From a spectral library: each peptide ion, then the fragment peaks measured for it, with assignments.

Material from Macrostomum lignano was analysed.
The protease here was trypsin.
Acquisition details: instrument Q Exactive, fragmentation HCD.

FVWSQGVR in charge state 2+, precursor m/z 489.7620
[831.4495, 3.8%] [y7+]
[732.3797, 85.6%] [y6+]
[715.3574, 2.6%] [y6-NH3+]
[714.3647, 3.5%] [y6-H2O+]
[546.3002, 29.9%] [y5+]
[459.2668, 9.3%] [y4+]
[442.2425, 2.5%] [y4-NH3+]
[331.2079, 7.3%] [y3+]
[324.1443, 2.9%]
[273.1187, 2.1%] [int. SQG]
[257.0928, 2.1%]
[256.0947, 2.1%]
[247.1448, 3.8%] [b2+]
[219.1494, 71.7%] [a2+]
[210.0259, 17.2%]
[208.9016, 2.7%]
[208.8849, 70.4%]
[208.8728, 8.9%]
[208.8600, 3.7%]
[175.1190, 11.0%] [y1+]
[170.0601, 2.3%]
[159.0918, 45.7%] [imm(W)]
[158.0926, 2.8%] [y1-NH3+]
[136.0756, 2.1%]
[132.0810, 2.7%]
[130.0652, 3.2%]
[129.1024, 3.0%]
[120.0811, 100.0%] [imm(F)]
[110.0717, 7.0%]
[101.0716, 2.3%] [imm(Q)]
Estimated confidence: confident

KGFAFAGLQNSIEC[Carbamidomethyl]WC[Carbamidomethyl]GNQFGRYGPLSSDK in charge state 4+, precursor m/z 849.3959
[1525.7220, 15.1%]
[1238.0413, 18.7%] [y21++]
[1226.6090, 12.8%] [y11+]
[1181.0126, 11.8%] [y20++]
[1137.5062, 30.3%] [y19++]
[1121.5737, 24.6%] [b11+]
[1103.5602, 24.7%] [b11-H2O+]
[1080.9640, 100.0%] [y18++]
[1079.5409, 14.0%] [y10+]
[1071.9609, 38.2%] [y18-H2O++]
[1066.0873, 10.9%]
[1034.5444, 17.3%] [b10+]
[1016.4445, 65.1%] [y17++]
[1007.9257, 13.5%] [y17-NH3++]
[936.4276, 58.9%] [y16++]
[927.9139, 11.8%] [y16-NH3++]
[920.5011, 43.4%] [b9+]
[866.4239, 12.1%] [y8+]
[843.3871, 75.8%] [y15++]
[834.8770, 12.7%] [y15-NH3++]
[806.4140, 11.8%]
[792.4403, 62.2%] [b8+]
[763.8740, 52.1%] [y14++ isotope]
[763.3727, 40.3%] [y14++]
[703.3621, 17.5%] [y7+]
[679.3562, 64.2%] [b7+]
[646.3397, 20.7%] [y6+]
[622.3323, 24.6%] [b6+]
[613.8114, 12.8%] [y11++]
[595.3254, 14.4%]
[561.2916, 39.8%] [b11++]
[552.2850, 47.7%] [b11-H2O++]
[551.2977, 24.5%] [b5+]
[517.7743, 12.1%] [b10++]
[436.2029, 39.6%] [y4+]
[404.2288, 21.9%] [b4+]
[349.1714, 32.4%] [y3+]
[347.1174, 20.4%] [int. C[Carbamidomethyl]W]
[319.1220, 30.0%] [int. C[Carbamidomethyl]W-CO]
[316.1498, 11.0%]
[312.1301, 13.6%]
[290.0805, 20.8%] [int. EC[Carbamidomethyl]]
[276.1344, 13.8%] [int. QF]
[262.1400, 14.2%] [y2+]
[243.1337, 20.0%] [int. IE]
[243.1084, 17.5%] [int. QN]
[242.1499, 13.1%] [int. LQ]
[226.0821, 13.5%]
[203.0665, 12.7%] [int. SD]
[202.0826, 17.0%] [int. NS]
[201.1238, 13.4%] [int. SI]
[198.1490, 19.7%]
[184.0718, 12.7%] [int. NS-H2O]
[178.0534, 11.1%]
[173.1287, 13.8%] [int. SI-CO]
[159.0917, 57.1%] [imm(W)]
[157.0608, 16.2%]
[147.1125, 32.2%] [y1+]
[133.0430, 22.6%] [imm(C(cam))]
[130.0861, 16.3%] [y1-NH3+]
[129.1022, 49.1%] [y1-H2O+]
[129.0661, 19.2%] [int. AG]
[120.0809, 26.5%] [imm(F)]
[101.0713, 27.1%] [imm(Q)]
Estimated confidence: confident